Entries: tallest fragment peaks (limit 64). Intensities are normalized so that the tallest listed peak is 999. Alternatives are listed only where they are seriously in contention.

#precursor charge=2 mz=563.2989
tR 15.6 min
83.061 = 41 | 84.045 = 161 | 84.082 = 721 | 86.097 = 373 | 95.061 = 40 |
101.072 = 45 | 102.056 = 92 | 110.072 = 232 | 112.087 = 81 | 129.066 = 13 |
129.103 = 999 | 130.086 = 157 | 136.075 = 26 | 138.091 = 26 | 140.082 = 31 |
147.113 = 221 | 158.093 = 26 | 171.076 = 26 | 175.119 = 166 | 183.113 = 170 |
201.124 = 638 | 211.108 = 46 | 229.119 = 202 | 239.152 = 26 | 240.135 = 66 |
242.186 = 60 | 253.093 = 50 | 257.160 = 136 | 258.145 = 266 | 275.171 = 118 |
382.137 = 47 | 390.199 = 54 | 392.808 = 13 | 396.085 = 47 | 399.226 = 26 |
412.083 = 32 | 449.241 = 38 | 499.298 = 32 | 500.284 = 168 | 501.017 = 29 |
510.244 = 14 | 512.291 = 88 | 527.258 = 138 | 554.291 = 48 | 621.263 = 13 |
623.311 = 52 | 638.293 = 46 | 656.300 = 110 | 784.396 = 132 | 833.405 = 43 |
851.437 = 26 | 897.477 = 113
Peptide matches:
  EVLKEHDQK (prob. 0.99)
Molecular formula: C48H80N14O17
Monoisotopic mass: 1124.5826 Da
Intensity explained: 81%
Backbone bonds with an ion: 7 of 8
Residues the ladder does not order: E1-V2
Fragment assignments: imm E-18 = 84.045; imm K-17 = 84.082; imm L/I = 86.097; imm Q = 101.072; a1 = 102.056; imm H = 110.072; y1-18 = 129.103; y1-17 = 130.086; y1 = 147.113; a2 = 201.124; b2-18 = 211.108; b2 = 229.119; LK internal = 242.186; HD internal = 253.093; y2-18 = 257.160; y2-17 = 258.145; y2 = 275.171; EHD internal = 382.137; y3 = 390.199; y7^2+ = 449.241; y4 = 527.258; p-18^2+ = 554.291; y5-18 = 638.293; y5 = 656.300; y6 = 784.396; b7-18 = 833.405; b7 = 851.437; y7 = 897.477

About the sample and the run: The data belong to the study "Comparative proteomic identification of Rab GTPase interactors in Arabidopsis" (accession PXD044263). The sample was prepared from Arabidopsis thaliana. Sample details: strain: Col-0; material: roots; treatment: naphthyl acetic acid; dose: 5 µM; time: 3 days after treatment (17 days growth); medium: 0.3x Murashige and Skoog, 1% sucrose, liquid; extract: anti-GFP co-immunoprecipitation of crosslinked microsomes. Enzymatic digestion was performed using trypsin. For these measurements the instrument was Q Exactive.